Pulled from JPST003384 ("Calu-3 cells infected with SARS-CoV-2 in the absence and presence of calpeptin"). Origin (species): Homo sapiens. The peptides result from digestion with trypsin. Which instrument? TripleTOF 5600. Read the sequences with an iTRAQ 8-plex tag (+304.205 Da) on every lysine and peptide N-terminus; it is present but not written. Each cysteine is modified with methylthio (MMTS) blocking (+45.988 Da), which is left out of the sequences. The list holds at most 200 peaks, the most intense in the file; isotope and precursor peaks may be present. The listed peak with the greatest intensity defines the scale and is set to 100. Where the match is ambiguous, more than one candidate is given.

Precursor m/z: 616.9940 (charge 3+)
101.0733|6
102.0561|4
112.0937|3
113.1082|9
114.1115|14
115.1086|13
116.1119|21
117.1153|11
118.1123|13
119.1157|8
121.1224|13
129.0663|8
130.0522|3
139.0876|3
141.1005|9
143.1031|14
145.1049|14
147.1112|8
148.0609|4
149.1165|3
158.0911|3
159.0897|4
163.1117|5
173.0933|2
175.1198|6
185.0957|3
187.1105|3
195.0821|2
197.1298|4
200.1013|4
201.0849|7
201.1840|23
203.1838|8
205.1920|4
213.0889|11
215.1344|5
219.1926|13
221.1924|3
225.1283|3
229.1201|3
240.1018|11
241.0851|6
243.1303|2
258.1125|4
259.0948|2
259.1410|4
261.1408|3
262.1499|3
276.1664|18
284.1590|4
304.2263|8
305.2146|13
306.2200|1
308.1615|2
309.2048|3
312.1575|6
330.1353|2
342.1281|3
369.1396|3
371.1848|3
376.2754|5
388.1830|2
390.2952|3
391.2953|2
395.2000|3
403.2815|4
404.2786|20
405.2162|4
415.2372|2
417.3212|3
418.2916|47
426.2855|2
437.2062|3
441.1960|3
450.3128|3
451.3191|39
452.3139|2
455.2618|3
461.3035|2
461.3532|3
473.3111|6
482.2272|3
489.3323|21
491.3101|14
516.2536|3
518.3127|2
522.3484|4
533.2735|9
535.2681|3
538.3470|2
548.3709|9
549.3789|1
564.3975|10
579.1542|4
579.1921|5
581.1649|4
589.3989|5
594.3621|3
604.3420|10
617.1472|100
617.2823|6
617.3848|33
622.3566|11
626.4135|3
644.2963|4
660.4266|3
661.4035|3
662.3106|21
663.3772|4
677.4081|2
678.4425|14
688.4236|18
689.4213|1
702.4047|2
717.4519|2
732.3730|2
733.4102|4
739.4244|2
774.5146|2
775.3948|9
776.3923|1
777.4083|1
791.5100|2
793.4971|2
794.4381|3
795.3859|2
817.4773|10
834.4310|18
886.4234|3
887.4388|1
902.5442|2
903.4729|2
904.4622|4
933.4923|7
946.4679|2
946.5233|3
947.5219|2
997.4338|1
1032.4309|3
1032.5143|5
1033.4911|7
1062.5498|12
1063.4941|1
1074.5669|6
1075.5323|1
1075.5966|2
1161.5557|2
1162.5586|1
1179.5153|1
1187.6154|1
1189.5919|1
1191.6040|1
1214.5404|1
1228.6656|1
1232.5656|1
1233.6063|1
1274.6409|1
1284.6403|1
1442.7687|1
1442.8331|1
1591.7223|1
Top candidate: LAQAEEQLEQETR
Estimated confidence: confident
Next best: none close
Calculated mass: 1847.9532 Da
Precursor mass error: +3.8 ppm
Explained intensity: 32%
Precursor neutral mass: 1847.960 Da
Matched peaks: b1 418.29, b2 489.33, reporter ion 116.11, y5 662.31, y2 276.17, b4 688.42, reporter ion 114.11, reporter ion 121.12, reporter ion 115.11, reporter ion 118.11, intact tag 305.21, reporter ion 117.12, b5 817.48, y6 775.39, y4 533.27, reporter ion 113.11, reporter ion 119.12, b7 1074.57, y1 175.12, y8 1032.51, a3 589.40, E immonium 102.06, y5-H2O 644.30, y3 405.22, y2-NH3 259.14, y7-NH3 886.42, b6 946.52, y1-NH3 158.09, a1 390.30, y9 1161.56, y3-NH3 388.18, b6 isotope 947.52, y10 1232.57, y6 isotope 776.39, b4 isotope 689.42, y9 isotope 1162.56, intact tag isotope 306.22